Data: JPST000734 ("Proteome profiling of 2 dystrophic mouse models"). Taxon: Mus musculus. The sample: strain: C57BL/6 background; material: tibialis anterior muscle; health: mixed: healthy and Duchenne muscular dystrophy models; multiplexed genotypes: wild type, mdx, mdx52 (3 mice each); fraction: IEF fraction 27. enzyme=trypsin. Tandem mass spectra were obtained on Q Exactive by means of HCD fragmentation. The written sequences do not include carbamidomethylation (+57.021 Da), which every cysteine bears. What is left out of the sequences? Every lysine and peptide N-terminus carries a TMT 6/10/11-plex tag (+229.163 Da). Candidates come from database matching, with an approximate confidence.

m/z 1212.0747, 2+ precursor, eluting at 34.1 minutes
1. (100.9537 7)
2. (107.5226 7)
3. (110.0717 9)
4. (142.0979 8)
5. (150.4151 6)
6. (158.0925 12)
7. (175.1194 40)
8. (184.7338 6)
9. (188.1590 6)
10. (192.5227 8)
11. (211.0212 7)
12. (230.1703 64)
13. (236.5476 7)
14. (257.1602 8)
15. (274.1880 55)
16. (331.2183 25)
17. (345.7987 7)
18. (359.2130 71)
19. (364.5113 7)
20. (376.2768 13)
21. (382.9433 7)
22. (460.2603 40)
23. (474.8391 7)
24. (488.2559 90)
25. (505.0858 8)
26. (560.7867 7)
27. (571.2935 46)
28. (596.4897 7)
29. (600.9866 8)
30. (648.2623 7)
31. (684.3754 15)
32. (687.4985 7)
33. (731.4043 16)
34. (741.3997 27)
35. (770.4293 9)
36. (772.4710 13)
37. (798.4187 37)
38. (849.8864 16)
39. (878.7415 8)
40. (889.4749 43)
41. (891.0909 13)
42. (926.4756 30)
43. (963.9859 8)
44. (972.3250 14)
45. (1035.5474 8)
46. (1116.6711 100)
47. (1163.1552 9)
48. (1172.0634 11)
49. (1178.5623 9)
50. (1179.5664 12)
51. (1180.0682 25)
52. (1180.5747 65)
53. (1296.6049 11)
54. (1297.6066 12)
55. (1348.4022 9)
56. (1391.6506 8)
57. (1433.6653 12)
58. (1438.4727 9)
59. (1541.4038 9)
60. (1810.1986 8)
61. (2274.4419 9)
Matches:
  EEM(ox)LNQHDYESASLQEVR [0.90]
Calculated monoisotopic mass: 2422.1274 Da | Mass error: +3.1 ppm | Share of listed intensity explained: 63% | Backbone bonds with an ion: 8 of 17 | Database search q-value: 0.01 | Protein match: Alpha-actinin-3 (Actn3, O88990) | Location: 427-444 | Taxon: Mus musculus
Explained peaks:
mz,ion
175.1194,y1
274.1880,y2
731.4043,y6
889.4749,y8
1296.6049,y11
1433.6653,y12
359.2130,b1
488.2559,b2
158.0925,y1-NH3
257.1602,y2-NH3
571.2935,b3-CH4SO
684.3754,b4-CH4SO
798.4187,b5-CH4SO
926.4756,b6-CH4SO
1178.5623,b8-CH4SO
331.2183,a1
460.2603,a2
1180.0682,p-CH4SO^2
110.0717,imm H
230.1703,tag ion
1179.5664,b8-CH4SO M+1
1180.5747,p-CH4SO^2 M+1
1297.6066,y11 M+1